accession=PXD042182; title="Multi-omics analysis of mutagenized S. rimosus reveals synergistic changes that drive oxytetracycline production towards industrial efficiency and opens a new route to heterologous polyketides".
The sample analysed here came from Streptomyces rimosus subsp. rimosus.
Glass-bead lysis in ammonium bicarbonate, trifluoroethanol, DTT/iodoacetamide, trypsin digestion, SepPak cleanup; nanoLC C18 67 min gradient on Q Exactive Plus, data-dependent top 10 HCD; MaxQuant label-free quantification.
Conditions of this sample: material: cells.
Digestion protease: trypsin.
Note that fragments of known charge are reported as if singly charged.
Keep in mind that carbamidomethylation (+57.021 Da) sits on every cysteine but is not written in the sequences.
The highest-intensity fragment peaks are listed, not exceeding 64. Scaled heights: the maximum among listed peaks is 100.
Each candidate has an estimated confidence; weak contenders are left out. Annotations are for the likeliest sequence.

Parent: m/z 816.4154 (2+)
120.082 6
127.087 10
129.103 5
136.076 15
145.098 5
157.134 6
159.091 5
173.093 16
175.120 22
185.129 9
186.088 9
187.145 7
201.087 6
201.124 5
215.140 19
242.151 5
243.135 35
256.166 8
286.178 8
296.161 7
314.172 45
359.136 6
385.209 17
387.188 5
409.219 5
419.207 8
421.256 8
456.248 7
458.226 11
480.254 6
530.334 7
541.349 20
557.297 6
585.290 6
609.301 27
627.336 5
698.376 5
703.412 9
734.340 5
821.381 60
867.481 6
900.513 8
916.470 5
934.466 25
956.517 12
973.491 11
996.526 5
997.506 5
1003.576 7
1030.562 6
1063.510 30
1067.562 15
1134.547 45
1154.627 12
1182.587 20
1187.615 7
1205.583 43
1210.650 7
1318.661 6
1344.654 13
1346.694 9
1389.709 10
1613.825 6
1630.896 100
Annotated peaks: 821.381 is y(7), 1134.547 is y(10), 314.172 is b(3), 1205.583 is y(11), 243.135 is b(2), 1063.510 is y(9), 609.301 is y(5), 934.466 is y(8), 175.120 is y(1), 215.140 is a(2), 385.209 is internal-EALA, 173.093 is internal-EA-CO, 136.076 is imm(Y), 1389.709 is y(13), 185.129 is internal-AL, 256.166 is internal-ALA, 286.178 is a(3), 296.161 is b(3)-H2O, 201.087 is internal-EA, 1318.661 is y(12), 157.134 is internal-AL-CO, 698.376 is b(7), 409.219 is y(3)
Top hit: IEALAAELPDAEAYR (prob. 99%)
PTMs: none | Cleavages seen: 10 of 14 | Protein: NADP-dependent 3-hydroxy acid dehydrogenase YdfG (ydfG, A0ABY3Z3P7) | Location: 49-63 | Protein's organism: Streptomyces rimosus | Neutral mass: 1630.816 Da